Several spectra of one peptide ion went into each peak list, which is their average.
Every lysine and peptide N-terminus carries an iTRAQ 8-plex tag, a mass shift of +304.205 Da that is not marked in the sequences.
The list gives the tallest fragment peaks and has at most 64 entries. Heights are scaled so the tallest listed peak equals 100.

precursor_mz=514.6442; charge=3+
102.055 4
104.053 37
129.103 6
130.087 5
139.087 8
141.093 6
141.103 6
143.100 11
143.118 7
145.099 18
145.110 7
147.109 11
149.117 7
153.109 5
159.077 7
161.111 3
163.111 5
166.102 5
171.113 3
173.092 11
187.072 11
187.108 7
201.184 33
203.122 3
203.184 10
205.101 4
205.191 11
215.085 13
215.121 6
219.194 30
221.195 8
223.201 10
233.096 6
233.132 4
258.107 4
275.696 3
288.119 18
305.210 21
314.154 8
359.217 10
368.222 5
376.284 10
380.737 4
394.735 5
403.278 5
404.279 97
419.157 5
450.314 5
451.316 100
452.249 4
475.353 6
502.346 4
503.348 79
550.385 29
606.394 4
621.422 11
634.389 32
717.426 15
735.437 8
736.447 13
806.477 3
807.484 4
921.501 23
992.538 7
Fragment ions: y1 +K = 451.316; y2 +V = 550.385; y2^2 = 275.696; y3 +A = 621.422; y4 +D = 736.447; y5 +A = 807.484; b1 +V = 404.279; b2 +V = 503.348; b3 +M = 634.389; b4 +T = 735.437; b5 +A = 806.477; b6 +D = 921.501; b7 +A = 992.538; b4-18 = 717.426; a1 = 376.284; a2 = 475.353; a3 = 606.394; int(AV-28) = 143.118; int(TA-28) = 145.099; int(AD-28) = 159.077; int(AV) = 171.113; int(TA) = 173.092; int(AD) = 187.072; int(MT-28) = 205.101; int(MT-18) = 215.085; int(MT) = 233.096; int(ADA) = 258.107; int(TAD) = 288.119; int(MTAD) = 419.157; M immonium = 104.053; intact tag = 305.210
Possible peptides:
1. VVMTADAVK, probability 0.99
PTMs: only the fixed ones | Calculated mass: 1540.9108 Da | Backbone bonds with an ion: 8 of 8 | From protein: Large ribosomal subunit protein uL4 (rplD, P60723) | Protein positions: 186-194

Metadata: Organism of origin: Escherichia coli. The method of fragmentation was HCD.